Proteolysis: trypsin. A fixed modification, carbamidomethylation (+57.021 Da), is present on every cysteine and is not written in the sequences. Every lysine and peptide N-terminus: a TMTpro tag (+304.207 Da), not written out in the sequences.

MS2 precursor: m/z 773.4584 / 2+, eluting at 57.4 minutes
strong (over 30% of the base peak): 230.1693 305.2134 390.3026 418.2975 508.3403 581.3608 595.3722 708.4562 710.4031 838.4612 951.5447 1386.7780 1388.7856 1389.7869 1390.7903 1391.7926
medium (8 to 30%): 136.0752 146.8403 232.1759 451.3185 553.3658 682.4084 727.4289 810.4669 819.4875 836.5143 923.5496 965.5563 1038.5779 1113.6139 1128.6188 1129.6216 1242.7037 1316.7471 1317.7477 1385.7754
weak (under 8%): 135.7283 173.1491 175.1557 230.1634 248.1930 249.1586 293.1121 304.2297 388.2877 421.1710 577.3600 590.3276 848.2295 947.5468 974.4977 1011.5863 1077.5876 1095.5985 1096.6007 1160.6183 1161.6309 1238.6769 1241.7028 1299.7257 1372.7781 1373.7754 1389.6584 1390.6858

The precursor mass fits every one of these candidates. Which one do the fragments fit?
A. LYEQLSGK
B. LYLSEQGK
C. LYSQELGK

LYEQLSGK, candidate A.

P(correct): 99%
Peak annotations:
418.30 b_1
838.46 b_4
595.37 y_3
710.40 b_3
305.21 tag ion
390.30 a_1
581.36 b_2
508.34 y_2
951.54 b_5
708.46 y_4
1129.62 y_7 13C
1128.62 y_7
451.32 y_1
1038.58 b_6
836.51 y_5
810.47 a_4
923.55 a_5
682.41 a_3
965.56 y_6
819.49 y_5-NH3
553.37 a_2
136.08 imm Y
1096.60 b_7 13C
1077.59 b_7-H2O
421.17 int. YEQ
1095.60 b_7
947.55 y_6-H2O
293.11 int. YE
577.36 y_3-H2O